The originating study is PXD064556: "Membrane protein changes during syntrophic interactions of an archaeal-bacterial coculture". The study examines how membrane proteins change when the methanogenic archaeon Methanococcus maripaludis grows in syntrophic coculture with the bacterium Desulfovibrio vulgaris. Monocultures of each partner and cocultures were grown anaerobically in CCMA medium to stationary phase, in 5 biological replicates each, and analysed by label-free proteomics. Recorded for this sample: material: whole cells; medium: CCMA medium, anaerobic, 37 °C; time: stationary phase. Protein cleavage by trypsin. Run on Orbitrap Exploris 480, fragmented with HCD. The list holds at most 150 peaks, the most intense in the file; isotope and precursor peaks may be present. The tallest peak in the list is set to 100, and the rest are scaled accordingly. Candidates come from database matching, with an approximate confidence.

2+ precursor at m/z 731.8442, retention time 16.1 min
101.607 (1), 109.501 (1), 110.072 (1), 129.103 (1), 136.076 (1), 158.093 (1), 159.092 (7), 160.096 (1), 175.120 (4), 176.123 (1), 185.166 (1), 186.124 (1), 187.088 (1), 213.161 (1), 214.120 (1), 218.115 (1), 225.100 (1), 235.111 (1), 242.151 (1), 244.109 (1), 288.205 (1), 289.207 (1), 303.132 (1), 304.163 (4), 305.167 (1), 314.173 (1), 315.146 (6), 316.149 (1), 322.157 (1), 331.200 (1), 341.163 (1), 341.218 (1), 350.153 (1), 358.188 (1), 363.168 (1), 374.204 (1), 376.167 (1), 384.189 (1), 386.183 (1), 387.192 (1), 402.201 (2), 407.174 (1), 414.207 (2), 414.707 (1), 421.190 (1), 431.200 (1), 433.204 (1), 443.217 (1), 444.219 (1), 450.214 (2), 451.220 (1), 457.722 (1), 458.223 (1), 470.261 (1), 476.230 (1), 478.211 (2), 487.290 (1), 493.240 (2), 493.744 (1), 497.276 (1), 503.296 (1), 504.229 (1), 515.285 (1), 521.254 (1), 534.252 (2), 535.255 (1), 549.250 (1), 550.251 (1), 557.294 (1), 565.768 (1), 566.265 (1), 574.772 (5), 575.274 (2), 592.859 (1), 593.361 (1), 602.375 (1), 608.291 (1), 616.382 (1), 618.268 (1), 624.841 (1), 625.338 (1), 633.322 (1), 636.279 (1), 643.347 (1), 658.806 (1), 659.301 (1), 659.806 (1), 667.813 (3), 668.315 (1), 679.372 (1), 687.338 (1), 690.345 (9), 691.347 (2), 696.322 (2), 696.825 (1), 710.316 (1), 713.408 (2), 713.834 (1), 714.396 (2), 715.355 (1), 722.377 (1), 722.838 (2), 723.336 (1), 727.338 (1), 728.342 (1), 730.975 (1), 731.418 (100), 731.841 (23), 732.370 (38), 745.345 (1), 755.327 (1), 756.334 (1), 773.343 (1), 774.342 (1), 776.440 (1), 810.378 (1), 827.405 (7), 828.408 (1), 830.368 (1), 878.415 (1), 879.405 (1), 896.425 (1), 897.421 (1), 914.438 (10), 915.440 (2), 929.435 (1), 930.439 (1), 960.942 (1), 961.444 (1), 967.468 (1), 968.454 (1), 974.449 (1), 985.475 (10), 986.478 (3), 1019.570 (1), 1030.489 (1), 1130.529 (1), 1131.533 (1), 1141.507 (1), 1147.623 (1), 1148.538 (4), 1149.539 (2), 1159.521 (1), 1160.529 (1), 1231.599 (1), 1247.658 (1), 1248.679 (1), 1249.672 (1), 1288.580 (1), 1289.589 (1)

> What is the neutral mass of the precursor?
First m/z − 1.00728, then × 2: 1461.674 Da.

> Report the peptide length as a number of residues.
It contains 13 residues.

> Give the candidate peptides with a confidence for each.
AGWYASHGVTEER (99%)

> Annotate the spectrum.
731.841  precursor++
985.475  y9
914.438  y8
690.345  y6
159.092  immonium W
827.405  y7
315.146  b3
574.772  y10++
1148.538  y10
175.120  y1
304.163  y2
986.478  y9 13C
667.813  y11++
915.440  y8 13C
493.240  y9++
575.274  y10++ 13C
534.252  y4
722.838  precursor-H2O++
696.322  y12++
1149.539  y10 13C
450.214  a4
478.211  b4
414.207  y7++
691.347  y6 13C
828.408  y7 13C
457.722  y8++
723.336  precursor-H2O++ 13C
668.315  y11++ 13C
633.322  y5
521.254  a5
549.250  b5
773.343  b7
1159.521  b11
136.076  immonium Y
745.345  a7
244.109  GW internal
696.825  y12++ 13C
322.157  WY-CO internal
659.301  y11-NH3++
929.435  b9
755.327  b7-H2O
830.368  b8
433.204  y3
896.425  y8-H2O
110.072  immonium H
316.149  b3 13C
407.174  GWY internal
1288.580  b12
636.279  b6
158.093  y1-NH3
493.744  y9++ 13C
618.268  b6-H2O
968.454  y9-NH3
350.153  WY internal
967.468  y9-H2O
414.707  y7++ 13C
1160.529  b11 13C
458.223  y8++ 13C
659.806  y11-NH3++ 13C
1030.489  b10
897.421  y8-H2O 13C
160.096  immonium W 13C
565.768  y10-H2O++
566.265  y10-H2O++ 13C
176.123  y1 13C
658.806  y11-H2O++
1131.533  a11
930.439  b9 13C
756.334  b7-H2O 13C
774.342  b7 13C
451.220  a4 13C
535.255  y4 13C
1141.507  b11-H2O
421.190  WYA internal
305.167  y2 13C
387.192  GVTE internal
810.378  y7-NH3
550.251  b5 13C
225.100  SH internal
1289.589  b12 13C
235.111  YA internal
1130.529  y10-H2O

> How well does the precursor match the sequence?
Error in ppm: +6.9 (calculated m/z 731.8391).